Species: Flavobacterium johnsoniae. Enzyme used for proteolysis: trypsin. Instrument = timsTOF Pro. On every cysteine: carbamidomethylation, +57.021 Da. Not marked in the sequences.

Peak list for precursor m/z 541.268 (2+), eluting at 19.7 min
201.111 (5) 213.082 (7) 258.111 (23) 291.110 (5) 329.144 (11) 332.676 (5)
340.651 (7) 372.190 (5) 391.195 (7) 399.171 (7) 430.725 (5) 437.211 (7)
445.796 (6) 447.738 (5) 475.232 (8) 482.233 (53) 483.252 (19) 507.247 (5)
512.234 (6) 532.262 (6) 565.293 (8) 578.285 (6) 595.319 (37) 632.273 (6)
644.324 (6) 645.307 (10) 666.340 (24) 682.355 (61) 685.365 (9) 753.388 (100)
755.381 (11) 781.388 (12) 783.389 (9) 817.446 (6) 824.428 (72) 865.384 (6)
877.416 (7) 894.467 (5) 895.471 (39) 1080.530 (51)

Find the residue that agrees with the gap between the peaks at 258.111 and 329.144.
For a gap of 71.033, the match is alanine (A), with residue mass 71.037.

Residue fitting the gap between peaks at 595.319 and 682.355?
The gap comes to 87.036. The residue that fits is serine (S), residue mass 87.032.

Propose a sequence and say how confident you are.
DAAAASIYGSR, 0.99

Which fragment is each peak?
258.111 = b3; 329.144 = b4; 332.676 = y6-H2O++; 475.232 = y10-NH3++; 482.233 = y4; 532.262 = precursor-H2O++; 578.285 = y5-NH3; 595.319 = y5; 682.355 = y6; 753.388 = y7; 824.428 = y8; 895.471 = y9
Probably co-isolated: DAIDTKFDR, charge 2, m/z 540.77; its peaks: 437.211 = y3; 644.324 = b6; 781.388 = y6; 894.467 = y7